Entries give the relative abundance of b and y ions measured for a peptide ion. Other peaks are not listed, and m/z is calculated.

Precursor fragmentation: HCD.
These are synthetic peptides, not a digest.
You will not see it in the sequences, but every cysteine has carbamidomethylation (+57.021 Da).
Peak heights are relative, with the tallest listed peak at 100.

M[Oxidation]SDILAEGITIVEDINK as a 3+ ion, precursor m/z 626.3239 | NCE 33
147.113,11 (y1)
261.156,88 (y2)
350.102,27 (b3)
463.186,28 (b4)
489.267,27 (y4)
576.270,26 (b5)
618.309,75 (y5)
647.307,17 (b6)
717.378,100 (y6)
776.349,22 (b7)
830.462,38 (y7)
833.371,34 (b8)
931.509,62 (y8)

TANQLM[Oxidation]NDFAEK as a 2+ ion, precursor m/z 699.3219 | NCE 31
147.113,100 (y1)
173.092,88 (b2)
276.155,42 (y2)
287.135,32 (b3)
347.193,41 (y3)
362.169,2 (y6^2)
415.194,34 (b4)
494.261,36 (y4)
528.278,12 (b5)
609.288,19 (y5)
613.280,21 (y10^2)
675.313,3 (b6)
723.331,39 (y6)
870.366,24 (y7)
983.450,7 (y8)
1225.552,7 (y10)

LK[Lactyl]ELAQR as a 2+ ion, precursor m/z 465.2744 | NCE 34
175.119,41 (y1)
303.178,7 (y2)
314.207,15 (b2)
374.215,19 (y3)
408.732,3 (y6^2)
443.250,7 (b3)
487.299,32 (y4)
616.341,100 (y5)
755.430,1 (b6)
816.457,42 (y6)

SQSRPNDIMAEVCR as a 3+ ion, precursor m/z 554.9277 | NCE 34
175.119,32 (y1)
216.098,15 (b2)
335.150,6 (y2)
393.180,10 (b7^2)
434.218,25 (y3)
449.723,9 (b8^2)
459.231,7 (b4)
554.250,8 (y9^2)
563.261,36 (y4)
634.298,77 (y5)
670.327,2 (b6)
724.343,40 (y12^2)
765.338,69 (y6)
785.354,100 (b7)
878.422,5 (y7)
898.438,23 (b8)
993.449,2 (y8)
1029.478,6 (b9)
1204.545,5 (y10)

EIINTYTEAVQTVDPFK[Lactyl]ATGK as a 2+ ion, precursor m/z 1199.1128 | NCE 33
147.113,6 (y1)
204.134,7 (y2)
243.134,18 (b2)
305.182,14 (y3)
356.218,4 (b3)
376.219,17 (y4)
470.261,3 (b4)
571.309,9 (b5)
576.335,16 (y5)
723.404,3 (y6)
820.456,100 (y7)
935.483,25 (y8)
1034.552,6 (y9)
1134.568,4 (b10)
1135.599,20 (y10)
1263.658,14 (y11)
1362.726,15 (y12)
1433.763,13 (y13)
1562.806,4 (y14)
1663.854,9 (y15)

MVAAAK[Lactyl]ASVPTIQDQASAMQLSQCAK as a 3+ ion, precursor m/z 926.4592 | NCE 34
147.113,54 (y1)
218.150,16 (y2)
231.116,23 (b2)
302.153,41 (b3)
373.190,33 (b4)
444.228,24 (b5)
644.344,47 (b6)
715.381,40 (b7)
802.413,13 (b8)
901.481,19 (b9)
998.534,100 (b10)

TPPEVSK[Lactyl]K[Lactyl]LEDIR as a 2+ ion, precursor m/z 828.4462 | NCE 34
175.119,15 (y1)
199.108,33 (b2)
288.203,88 (y2)
296.160,6 (b3)
403.230,8 (y3)
425.203,8 (b4)
506.271,3 (b8^2)
523.298,1 (y7^2)
524.271,4 (b5)
532.273,6 (y4)
645.357,11 (y5)
729.396,14 (y11^2)
777.922,49 (y12^2)
811.420,2 (b7)
845.473,17 (y6)
1011.536,1 (b8)
1045.589,11 (y7)
1132.621,49 (y8)
1231.689,27 (y9)
1360.732,17 (y10)
1457.785,100 (y11)

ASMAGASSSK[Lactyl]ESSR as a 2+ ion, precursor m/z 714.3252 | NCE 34
159.076,4 (b2)
175.119,9 (y1)
262.151,3 (y2)
290.117,16 (b3)
349.183,10 (y3)
361.154,4 (b4)
418.175,3 (b5)
470.223,1 (y8^2)
478.226,10 (y4)
489.213,1 (b6)
569.770,1 (y11^2)
678.342,7 (y5)
765.374,18 (y6)
852.406,36 (y7)
939.438,76 (y8)
1010.475,27 (y9)
1067.496,100 (y10)
1138.533,47 (y11)
1269.574,5 (y12)